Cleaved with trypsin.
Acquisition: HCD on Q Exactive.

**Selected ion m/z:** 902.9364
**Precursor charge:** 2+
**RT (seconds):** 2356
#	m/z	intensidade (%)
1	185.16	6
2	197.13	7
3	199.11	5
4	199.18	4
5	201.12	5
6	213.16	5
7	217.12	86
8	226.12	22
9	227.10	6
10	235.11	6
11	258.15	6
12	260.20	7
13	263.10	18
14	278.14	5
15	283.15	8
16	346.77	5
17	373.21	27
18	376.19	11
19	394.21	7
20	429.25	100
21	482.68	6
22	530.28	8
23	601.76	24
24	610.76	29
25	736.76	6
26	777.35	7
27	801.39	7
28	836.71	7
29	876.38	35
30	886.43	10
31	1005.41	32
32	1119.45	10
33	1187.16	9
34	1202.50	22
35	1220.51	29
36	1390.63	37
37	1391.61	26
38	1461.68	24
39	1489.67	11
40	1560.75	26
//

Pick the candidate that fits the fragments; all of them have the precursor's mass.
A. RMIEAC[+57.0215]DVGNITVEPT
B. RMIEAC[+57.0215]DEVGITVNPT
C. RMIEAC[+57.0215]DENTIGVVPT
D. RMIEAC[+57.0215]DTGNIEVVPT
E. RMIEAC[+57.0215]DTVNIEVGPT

The answer is RMIEAC[+57.0215]DENTIGVVPT, option C. Matches among the b and y ions: 3 for A, 4 for B, 9 for C, 5 for D and 4 for E.

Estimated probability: 0.99
Peak annotations:
m/z 197.13: internal VP
m/z 199.11: y2-H2O
m/z 217.12: y2
m/z 530.28: b4
m/z 601.76: b10-H2O(2+)
m/z 610.76: b10(2+)
m/z 876.38: b7
m/z 1005.41: b8
m/z 1119.45: b9
m/z 1202.50: b10-H2O
m/z 1220.51: b10
m/z 1390.63: b12
m/z 1461.68: a13
m/z 1489.67: b13